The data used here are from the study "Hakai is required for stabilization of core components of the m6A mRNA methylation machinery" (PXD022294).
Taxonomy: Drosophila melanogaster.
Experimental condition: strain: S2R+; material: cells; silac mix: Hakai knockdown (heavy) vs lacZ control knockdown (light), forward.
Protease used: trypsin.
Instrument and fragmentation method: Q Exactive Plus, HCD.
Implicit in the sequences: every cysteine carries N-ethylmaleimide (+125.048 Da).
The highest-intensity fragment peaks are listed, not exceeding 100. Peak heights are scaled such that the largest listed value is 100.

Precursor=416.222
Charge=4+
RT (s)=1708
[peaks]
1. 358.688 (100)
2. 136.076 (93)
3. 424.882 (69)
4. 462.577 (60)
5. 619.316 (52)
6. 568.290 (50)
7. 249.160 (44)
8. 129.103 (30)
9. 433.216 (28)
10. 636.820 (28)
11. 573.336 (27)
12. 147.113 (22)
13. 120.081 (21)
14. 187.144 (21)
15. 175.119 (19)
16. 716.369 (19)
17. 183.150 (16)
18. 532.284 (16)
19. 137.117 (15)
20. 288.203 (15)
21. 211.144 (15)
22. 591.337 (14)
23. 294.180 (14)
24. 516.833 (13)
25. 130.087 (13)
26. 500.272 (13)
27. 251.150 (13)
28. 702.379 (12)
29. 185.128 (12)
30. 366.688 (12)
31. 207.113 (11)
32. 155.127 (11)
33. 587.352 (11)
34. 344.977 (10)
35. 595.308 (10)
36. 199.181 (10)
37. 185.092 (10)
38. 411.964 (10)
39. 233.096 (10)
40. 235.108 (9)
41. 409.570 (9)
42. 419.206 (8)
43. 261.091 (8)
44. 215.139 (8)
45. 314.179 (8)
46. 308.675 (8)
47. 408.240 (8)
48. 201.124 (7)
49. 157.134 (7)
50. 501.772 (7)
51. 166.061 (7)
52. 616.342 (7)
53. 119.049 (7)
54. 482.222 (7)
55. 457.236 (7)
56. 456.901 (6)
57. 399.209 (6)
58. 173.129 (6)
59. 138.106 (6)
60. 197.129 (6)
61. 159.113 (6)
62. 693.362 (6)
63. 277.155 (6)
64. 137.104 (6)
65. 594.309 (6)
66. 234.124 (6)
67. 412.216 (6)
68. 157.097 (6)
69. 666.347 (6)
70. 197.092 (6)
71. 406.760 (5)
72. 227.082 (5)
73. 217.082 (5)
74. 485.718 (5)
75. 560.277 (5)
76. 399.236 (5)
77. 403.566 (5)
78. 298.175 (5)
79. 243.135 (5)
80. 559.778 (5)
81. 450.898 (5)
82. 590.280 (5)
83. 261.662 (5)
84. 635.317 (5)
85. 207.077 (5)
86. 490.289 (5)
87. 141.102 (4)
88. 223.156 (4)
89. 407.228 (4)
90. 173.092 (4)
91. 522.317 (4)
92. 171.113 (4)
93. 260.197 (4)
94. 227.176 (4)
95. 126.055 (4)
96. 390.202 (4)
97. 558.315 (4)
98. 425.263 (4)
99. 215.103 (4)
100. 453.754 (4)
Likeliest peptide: YILHNDRNNPHLR (prob. 99%)
Chemical formula: C72H112N26O20
Monoisotopic mass: 1660.8546 Da
Intensity explained: 34%
Bonds covered: 9 of 12
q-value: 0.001
Order taken from the database: N5-D6, R7-N9
What each peak is:
- 136.076: Y immonium
- 175.119: y1
- 249.160: a2
- 261.662: y4++
- 277.155: b2
- 288.203: y2
- 408.240: y3-NH3
- 411.964: parent-NH3++++
- 412.216: parent-NH3++++ M+1
- 424.882: y10+++
- 425.263: y3
- 453.754: y7++
- 462.577: y11+++
- 500.272: y12+++
- 522.317: y4
- 559.778: y9-NH3++
- 560.277: y9-NH3++ M+1
- 568.290: y9++
- 636.820: y10++
- 693.362: y11++